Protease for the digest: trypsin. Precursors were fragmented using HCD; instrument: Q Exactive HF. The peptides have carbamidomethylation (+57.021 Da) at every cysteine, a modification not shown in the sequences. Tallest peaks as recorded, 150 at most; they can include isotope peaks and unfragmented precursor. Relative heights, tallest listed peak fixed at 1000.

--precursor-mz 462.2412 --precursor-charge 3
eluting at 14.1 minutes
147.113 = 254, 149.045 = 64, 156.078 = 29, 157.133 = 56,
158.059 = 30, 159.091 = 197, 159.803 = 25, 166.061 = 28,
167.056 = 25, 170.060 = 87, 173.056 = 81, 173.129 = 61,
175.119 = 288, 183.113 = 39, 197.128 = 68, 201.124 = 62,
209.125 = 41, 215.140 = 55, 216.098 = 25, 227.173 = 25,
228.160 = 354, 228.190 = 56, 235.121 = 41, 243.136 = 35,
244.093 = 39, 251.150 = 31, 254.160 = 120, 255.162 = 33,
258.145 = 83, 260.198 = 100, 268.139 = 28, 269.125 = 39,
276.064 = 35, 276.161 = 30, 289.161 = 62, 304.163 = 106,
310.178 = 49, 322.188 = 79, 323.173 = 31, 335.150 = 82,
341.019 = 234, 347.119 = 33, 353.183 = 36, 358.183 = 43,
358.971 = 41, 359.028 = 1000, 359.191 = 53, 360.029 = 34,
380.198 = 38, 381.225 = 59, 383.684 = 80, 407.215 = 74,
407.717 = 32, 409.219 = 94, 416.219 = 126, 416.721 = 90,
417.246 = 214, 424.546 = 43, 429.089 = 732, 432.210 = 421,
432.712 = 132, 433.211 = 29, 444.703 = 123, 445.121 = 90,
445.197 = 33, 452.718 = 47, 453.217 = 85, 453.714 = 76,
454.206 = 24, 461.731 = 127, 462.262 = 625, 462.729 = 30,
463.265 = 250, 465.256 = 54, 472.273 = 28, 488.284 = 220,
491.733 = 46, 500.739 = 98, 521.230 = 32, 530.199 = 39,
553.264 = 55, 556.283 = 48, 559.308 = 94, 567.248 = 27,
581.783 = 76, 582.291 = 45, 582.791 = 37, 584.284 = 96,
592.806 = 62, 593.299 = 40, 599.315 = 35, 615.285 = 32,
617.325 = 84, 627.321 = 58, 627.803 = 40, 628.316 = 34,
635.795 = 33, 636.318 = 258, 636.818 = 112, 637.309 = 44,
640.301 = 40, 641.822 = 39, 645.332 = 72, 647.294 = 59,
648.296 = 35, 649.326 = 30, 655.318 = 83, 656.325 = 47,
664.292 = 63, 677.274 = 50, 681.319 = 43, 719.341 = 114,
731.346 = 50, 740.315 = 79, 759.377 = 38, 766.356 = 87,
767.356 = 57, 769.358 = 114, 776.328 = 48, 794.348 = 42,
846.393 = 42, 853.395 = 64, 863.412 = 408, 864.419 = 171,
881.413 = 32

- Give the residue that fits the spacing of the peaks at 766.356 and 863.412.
  Subtraction gives 97.056, which matches the residue mass of proline (P) (97.053).

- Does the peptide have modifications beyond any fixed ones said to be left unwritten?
  No reportable modification.

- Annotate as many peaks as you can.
  175.119 y1, 289.161 y3, 766.356 y7, 383.684 y7++, 863.412 y8, 432.210 y8++, 500.739 y9++, 592.806 y11++, 636.318 y12++, 424.546 y12+++, 201.124 b2, 310.178 b6++, 846.393 y8-NH3, 491.733 y9-H2O++, 584.284 y11-NH3++, 627.803 y12-NH3++, 183.113 b2-H2O, 173.129 a2, 322.188 internal-ALH, 409.219 internal-SALH, 432.712 y8++ iso1, 433.211 y8++ iso2, 636.818 y12++ iso1, 767.356 y7 iso1, 864.419 y8 iso1

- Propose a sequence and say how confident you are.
  LSALHPPENHGGR
Match probability: 99%